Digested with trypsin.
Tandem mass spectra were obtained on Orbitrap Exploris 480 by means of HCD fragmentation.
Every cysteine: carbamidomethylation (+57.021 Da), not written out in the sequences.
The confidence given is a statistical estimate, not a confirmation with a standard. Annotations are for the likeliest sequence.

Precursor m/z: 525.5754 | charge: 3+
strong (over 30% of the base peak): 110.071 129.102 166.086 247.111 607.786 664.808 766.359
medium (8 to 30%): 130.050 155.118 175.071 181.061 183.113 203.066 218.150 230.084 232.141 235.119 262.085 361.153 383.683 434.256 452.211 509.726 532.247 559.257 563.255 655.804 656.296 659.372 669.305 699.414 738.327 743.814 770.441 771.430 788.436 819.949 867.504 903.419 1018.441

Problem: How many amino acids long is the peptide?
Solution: Residues: 15.

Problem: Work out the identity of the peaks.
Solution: y2 (232.141); y6 (532.247); y7 (669.305); y8 (766.359); y8(2+) (383.683); y9 (903.419); y9(2+) (452.211); y10 (1018.441); y10(2+) (509.726); y11(2+) (559.257); y12(2+) (607.786); y13(2+) (664.808); y14(2+) (738.327); b2 (247.111); b3 (361.153); y13-18(2+) (655.804); y13-17(2+) (656.296); b2-64 (183.113); int(HP) (235.119); int(M[Oxidation]N) (262.085); imm H (110.071)

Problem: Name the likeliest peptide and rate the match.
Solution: VM[Oxidation]NPVDHPHGGGEGR (99%)

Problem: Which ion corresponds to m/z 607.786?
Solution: At m/z 607.786: y12(2+), corresponding to the last 12 residues (PVDHPHGGGEGR), charge 2+.